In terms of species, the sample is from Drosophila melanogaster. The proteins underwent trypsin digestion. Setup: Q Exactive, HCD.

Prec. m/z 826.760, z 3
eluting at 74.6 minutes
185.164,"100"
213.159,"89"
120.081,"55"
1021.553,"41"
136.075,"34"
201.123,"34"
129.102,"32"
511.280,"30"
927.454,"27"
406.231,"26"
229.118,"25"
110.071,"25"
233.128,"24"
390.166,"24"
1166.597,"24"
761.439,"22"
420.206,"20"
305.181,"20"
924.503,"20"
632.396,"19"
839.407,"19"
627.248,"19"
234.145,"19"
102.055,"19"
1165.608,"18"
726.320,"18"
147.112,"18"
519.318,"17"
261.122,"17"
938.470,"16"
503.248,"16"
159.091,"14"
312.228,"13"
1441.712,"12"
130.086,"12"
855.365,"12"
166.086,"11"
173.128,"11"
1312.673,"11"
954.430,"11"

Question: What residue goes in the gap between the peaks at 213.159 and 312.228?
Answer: That is a gap of 99.069, so it matches valine (V) (residue mass 99.068).

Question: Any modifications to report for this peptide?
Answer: Yes. To report: oxidation on M4.

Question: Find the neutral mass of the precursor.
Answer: Computed: 2477.258 Da. Method: (m/z − 1.00728) × 3.

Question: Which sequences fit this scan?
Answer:
1. VLVM(ox)DAGHVVEFGSPYELLTASK: confident, 99%

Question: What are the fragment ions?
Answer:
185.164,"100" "a2"
213.159,"89" "b2"
120.081,"55" "immonium F"
1021.553,"41" "y9"
136.075,"34" "immonium Y"
201.123,"34" "int. VE-CO"
129.102,"32" "y1-H2O"
511.280,"30" "y9²⁺"
927.454,"27" "n/a"
406.231,"26" "y4"
229.118,"25" "int. VE"
110.071,"25" "immonium H"
233.128,"24" "int. PY-CO"
390.166,"24" "int. PYE"
1166.597,"24" "n/a"
761.439,"22" "y7"
420.206,"20" "b8²⁺"
305.181,"20" "y3"
924.503,"20" "y8"
632.396,"19" "y6"
839.407,"19" "b8"
627.248,"19" "n/a"
234.145,"19" "y2"
102.055,"19" "immonium E"
1165.608,"18" "y11"
726.320,"18" "n/a"
147.112,"18" "y1"
519.318,"17" "n/a"
261.122,"17" "int. PY"
938.470,"16" "b9"
503.248,"16" "int. PYEL"
159.091,"14" "n/a"
312.228,"13" "b3"
1441.712,"12" "y13"
130.086,"12" "y1-NH3"
855.365,"12" "n/a"
166.086,"11" "n/a"
173.128,"11" "n/a"
1312.673,"11" "y12"
954.430,"11" "n/a"

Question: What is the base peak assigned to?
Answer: Ion a2 is the peak at m/z 185.164: the first 2 residues (VL), charge 1+, minus CO.

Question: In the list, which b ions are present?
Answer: b2, b3, b8 and b9.

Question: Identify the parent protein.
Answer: Uncharacterized protein, isoform C (CG10441, X2JAE9), residues 1160 to 1182; number of other genes with the same peptide: 1.

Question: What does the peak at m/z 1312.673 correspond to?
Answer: The signal at m/z 1312.673 is annotated y12: the last 12 residues (FGSPYELLTASK), charge 1+.